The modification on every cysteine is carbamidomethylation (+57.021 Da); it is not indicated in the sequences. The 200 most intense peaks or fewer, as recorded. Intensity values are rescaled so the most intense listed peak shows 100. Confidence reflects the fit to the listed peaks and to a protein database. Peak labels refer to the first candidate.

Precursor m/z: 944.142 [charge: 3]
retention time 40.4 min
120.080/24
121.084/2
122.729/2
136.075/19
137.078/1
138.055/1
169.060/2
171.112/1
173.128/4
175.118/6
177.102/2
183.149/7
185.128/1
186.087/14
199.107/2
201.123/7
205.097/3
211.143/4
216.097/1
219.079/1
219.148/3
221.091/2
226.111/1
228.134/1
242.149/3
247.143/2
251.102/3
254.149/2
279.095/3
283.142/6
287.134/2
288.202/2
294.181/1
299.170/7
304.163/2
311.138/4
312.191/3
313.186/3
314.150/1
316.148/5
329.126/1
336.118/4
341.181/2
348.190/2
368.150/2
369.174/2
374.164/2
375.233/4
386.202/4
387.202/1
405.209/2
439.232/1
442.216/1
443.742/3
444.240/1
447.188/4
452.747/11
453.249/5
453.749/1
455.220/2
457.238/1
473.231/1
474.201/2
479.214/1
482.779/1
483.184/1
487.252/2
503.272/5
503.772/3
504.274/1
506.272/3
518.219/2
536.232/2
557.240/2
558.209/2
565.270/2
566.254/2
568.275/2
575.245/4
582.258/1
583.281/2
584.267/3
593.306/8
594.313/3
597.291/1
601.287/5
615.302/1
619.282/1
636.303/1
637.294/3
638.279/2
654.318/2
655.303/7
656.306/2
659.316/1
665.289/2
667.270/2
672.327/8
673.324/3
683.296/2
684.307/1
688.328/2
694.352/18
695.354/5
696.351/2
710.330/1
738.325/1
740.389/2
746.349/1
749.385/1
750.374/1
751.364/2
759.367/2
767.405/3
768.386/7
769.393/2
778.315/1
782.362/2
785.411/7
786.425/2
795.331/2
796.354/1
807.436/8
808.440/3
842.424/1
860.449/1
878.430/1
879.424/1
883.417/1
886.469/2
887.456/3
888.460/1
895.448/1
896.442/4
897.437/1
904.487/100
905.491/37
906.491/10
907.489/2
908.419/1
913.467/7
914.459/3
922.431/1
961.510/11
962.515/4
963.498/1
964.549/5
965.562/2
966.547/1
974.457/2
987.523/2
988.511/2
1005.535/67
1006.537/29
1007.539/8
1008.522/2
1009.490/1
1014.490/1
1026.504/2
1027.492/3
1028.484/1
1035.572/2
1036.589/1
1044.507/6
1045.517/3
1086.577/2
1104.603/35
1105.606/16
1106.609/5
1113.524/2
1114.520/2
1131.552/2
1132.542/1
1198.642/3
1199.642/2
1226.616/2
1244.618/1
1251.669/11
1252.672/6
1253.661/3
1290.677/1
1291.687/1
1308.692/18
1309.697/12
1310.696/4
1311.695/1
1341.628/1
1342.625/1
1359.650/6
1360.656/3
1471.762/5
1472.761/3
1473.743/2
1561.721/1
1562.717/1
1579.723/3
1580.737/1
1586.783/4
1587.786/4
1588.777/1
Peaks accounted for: 175.118 [y1 +R]; 288.202 [y2 +I]; 375.233 [y3 +S]; 506.272 [y4 +M]; 593.306 [y5 +S]; 694.352 [y6 +T]; 807.436 [y7 +L]; 904.487 [y8 +P]; 452.747 [y8^2+]; 1005.535 [y9 +T]; 503.272 [y9^2+]; 1104.603 [y10 +V]; 1251.669 [y11 +F]; 1308.692 [y12 +G]; 1471.762 [y13 +Y]; 1586.783 [y14 +D]; 186.087 [b2 +AN]; 299.170 [b3 +L]; 386.202 [b4 +S]; 473.231 [b5 +S]; 601.287 [b6 +Q]; 672.327 [b7 +A]; 785.411 [b8 +L]; 913.467 [b9 +Q]; 1044.507 [b10 +M]; 1244.618 [b12 +SL]; 1359.650 [b13 +D]; 1579.723 [b15 +YG]; 886.469 [y8-18]; 887.456 [y8-17]; 443.742 [y8-18^2+]; 987.523 [y9-18]; 988.511 [y9-17]; 1290.677 [y12-18]; 1014.490 [y18-18^2+]; 169.060 [b2-17]; 369.174 [b4-17]; 455.220 [b5-18]; 583.281 [b6-18]; 584.267 [b6-17]; 654.318 [b7-18]; 655.303 [b7-17]; 767.405 [b8-18]; 768.386 [b8-17]; 896.442 [b9-17]; 1026.504 [b10-18]; 1027.492 [b10-17]; 1113.524 [b11-18]; 1226.616 [b12-18]; 1341.628 [b13-18]; 1342.625 [b13-17]; 1561.721 [b15-18]; 171.112 [int. TP-28]; 173.128 [int. LS-28]; 177.102 [int. GF-28]; 183.149 [int. PL-28]; 185.128 [int. AL]; 199.107 [int. TP]; 201.123 [int. LS]; 205.097 [int. GF]; 211.143 [int. PL]; 216.097 [int. SQ]; 219.079 [int. MS]; 219.148 [int. FV-28]; 221.091 [int. YG]; 228.134 [int. NL]; 242.149 [int. LQ]; 247.143 [int. FV]; 251.102 [int. DY-28]; 279.095 [int. DY]; 287.134 [int. SQA]; 294.181 [int. TPL-18]; 304.163 [int. GFV]; 312.191 [int. TPL]; 313.186 [int. QAL]; 316.148 [int. SLD]; 336.118 [int. DYG]; 348.190 [int. FVT]; 374.164 [int. SSQA]; 405.209 [int. GFVT]; 447.188 [int. MSLD]; 479.214 [int. SLDY]; 483.184 [int. DYGF]; 120.080 [Imm-F]; 136.075 [Imm-Y]; 121.084 [Imm-F M+1]; 137.078 [Imm-Y M+1]; 387.202 [b4 M+1]; 444.240 [y8-18^2+ M+1]; 453.249 [y8^2+ M+1]; 453.749 [y8^2+ M+2]; 503.772 [y9^2+ M+1]; 504.274 [y9^2+ M+2]; 594.313 [y5 M+1]; 656.306 [b7-17 M+1]; 695.354 [y6 M+1]; 696.351 [y6 M+2]; 769.393 [b8-17 M+1]; 808.440 [y7 M+1]; 888.460 [y8-17 M+1]; 897.437 [b9-17 M+1]; 905.491 [y8 M+1]; 906.491 [y8 M+2]; 907.489 [y8 M+3]; 1006.537 [y9 M+1]; 1007.539 [y9 M+2]; 1045.517 [b10 M+1]; 1105.606 [y10 M+1]; 1106.609 [y10 M+2]; 1114.520 [b11-18 M+1]; 1252.672 [y11 M+1]; 1291.687 [y12-18 M+1]; 1309.697 [y12 M+1]; 1310.696 [y12 M+2]; 1311.695 [y12 M+3]; 1360.656 [b13 M+1]; 1472.761 [y13 M+1]; 1562.717 [b15-18 M+1]; 1580.737 [b15 M+1]; 1587.786 [y14 M+1]; 1588.777 [y14 M+2]
Possible peptides: {"ANLSSQALQMSLDYGFVTPLTSMSIR": "99%"}
Calculated mass: 2829.4041 Da
Cleavages seen: 23 of 25
Protein match: Inter-alpha-trypsin inhibitor heavy chain H1 (ITIH1, P19827)
Taxon: Homo sapiens
Neutral mass: 2829.404 Da

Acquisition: Sampled organism(s): Homo sapiens. Sample details: material: serum; clinical group: HLA-conferred type 1 diabetes risk; time: time of delivery. The protease here was trypsin. The mass spectrometer used was Q Exactive HF, with HCD as the fragmentation method.